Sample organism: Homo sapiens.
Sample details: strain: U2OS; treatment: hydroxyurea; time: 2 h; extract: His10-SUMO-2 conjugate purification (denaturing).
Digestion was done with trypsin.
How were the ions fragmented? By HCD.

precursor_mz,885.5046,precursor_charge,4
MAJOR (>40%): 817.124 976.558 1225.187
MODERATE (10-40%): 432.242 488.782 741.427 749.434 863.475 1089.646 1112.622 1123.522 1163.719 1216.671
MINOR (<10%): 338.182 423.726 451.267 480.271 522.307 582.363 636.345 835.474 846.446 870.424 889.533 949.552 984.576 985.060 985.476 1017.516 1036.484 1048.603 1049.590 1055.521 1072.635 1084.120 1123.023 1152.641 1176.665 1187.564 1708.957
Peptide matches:
#1 TVHLANLNLLPQGAQATSELRQVLTKPQQQIK via the M+1 peak (fairly high)
PTMs: none; Calculated mass: 3536.9791 Da; Intensity explained: 80%; Protein match: Zinc finger protein 532 (ZNF532, Q9HCE3); Protein's organism: Homo sapiens; Stretches of unproven order: T1-H3, A16-K26, P27-K32
What each peak is: 1225.187 [y22++], 976.558 [b9], 817.124 [y22+++], 863.475 [b8], 1089.646 [b10], 1112.622 [y20++], 741.427 [y6], 488.782 [b9++], 749.434 [b7], 1216.671 [y22-NH3++], 432.242 [b8++], 338.182 [b3], 984.576 [y17++], 636.345 [b6], 1048.603 [y18++], 1176.665 [y21++], 522.307 [b5], 451.267 [b4], 423.726 [b8-NH3++], 1072.635 [b10-NH3], 846.446 [b8-NH3], 1084.120 [y19++], 889.533 [y15-H2O++], 480.271 [b9-NH3++]